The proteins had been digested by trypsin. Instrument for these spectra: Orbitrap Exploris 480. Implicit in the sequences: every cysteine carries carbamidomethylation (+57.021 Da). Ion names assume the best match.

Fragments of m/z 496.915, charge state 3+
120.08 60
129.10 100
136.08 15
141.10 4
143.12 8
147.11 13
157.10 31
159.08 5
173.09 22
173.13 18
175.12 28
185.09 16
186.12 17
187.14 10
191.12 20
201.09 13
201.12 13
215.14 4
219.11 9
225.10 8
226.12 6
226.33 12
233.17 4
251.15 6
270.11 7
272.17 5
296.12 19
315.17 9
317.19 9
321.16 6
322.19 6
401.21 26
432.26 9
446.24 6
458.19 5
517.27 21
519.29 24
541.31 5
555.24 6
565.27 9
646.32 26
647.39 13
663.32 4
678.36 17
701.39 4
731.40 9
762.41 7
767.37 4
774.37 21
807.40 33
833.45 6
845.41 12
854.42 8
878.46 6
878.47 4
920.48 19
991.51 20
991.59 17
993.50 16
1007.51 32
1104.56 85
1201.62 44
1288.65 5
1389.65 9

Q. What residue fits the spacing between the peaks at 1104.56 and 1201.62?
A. The gap amounts to 97.06; the matching residue is proline (P) at residue mass 97.05.

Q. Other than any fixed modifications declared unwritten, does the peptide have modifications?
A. No modification to report.

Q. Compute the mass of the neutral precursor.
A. That works out to 1487.723 Da: (m/z − 1.00728) × 3.

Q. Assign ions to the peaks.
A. 175.12: y1 +R, 432.26: y4 +GLS, 519.29: y5 +S, 762.41: y7 +DK, 833.45: y8 +A, 920.48: y9 +S, 1007.51: y10 +S, 1104.56: y11 +P, 1201.62: y12 +P, 401.21: y12³⁺, 1288.65: y13 +S, 201.09: b2 +EA, 270.11: b3-H2O, 173.09: a2, 315.17: ADK internal, 458.19: PSSAD internal, 555.24: PPSSAD internal

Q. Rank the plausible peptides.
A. EASPPSSADKSGLSR
Posterior probability: 0.99
Likely co-fragmented peptide: FAQEAEAAR, charge 2, m/z 496.74; its peaks: 219.11: b2, 317.19: y3, 446.24: y4, 517.27: y5, 646.32: y6, 774.37: y7, 845.41: y8